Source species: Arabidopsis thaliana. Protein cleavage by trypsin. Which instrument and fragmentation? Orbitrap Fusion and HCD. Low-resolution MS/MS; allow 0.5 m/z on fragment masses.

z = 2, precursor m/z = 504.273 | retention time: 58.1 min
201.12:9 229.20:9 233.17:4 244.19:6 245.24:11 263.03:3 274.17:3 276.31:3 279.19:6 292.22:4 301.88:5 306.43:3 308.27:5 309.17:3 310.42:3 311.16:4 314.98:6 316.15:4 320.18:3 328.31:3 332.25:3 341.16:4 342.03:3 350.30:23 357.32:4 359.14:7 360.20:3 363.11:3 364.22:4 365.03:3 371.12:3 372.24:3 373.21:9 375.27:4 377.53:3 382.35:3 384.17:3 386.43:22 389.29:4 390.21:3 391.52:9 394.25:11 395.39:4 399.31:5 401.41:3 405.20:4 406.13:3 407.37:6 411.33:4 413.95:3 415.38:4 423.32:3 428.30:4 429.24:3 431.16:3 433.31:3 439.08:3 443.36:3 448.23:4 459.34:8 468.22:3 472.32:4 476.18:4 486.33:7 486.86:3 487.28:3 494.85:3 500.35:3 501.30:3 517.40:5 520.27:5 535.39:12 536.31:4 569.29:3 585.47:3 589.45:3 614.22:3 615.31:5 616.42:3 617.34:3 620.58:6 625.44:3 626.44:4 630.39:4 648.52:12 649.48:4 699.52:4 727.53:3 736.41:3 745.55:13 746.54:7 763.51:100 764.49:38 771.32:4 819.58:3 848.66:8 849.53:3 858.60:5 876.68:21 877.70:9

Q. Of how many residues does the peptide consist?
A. 9 residues long.

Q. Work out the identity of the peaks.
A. 245.24 (y2 +IL), 244.19 (b2 +KD), 391.52 (b3 +F), 535.39 (b5 +GS), 648.52 (b6 +I), 763.51 (b7 +D), 876.68 (b8 +I), 373.21 (b3-H2O), 517.40 (b5-H2O), 745.55 (b7-H2O), 858.60 (b8-H2O), 536.31 (b5 M+1), 649.48 (b6 M+1), 877.70 (b8 M+1)

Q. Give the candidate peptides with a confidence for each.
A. KDFGSIDIL
Reliability: 0.99
Also possible: none

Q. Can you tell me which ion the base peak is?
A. The peak at m/z 763.51 is assigned to b7, which represents the first 7 residues (KDFGSID), charge 1+.

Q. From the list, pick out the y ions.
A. y2.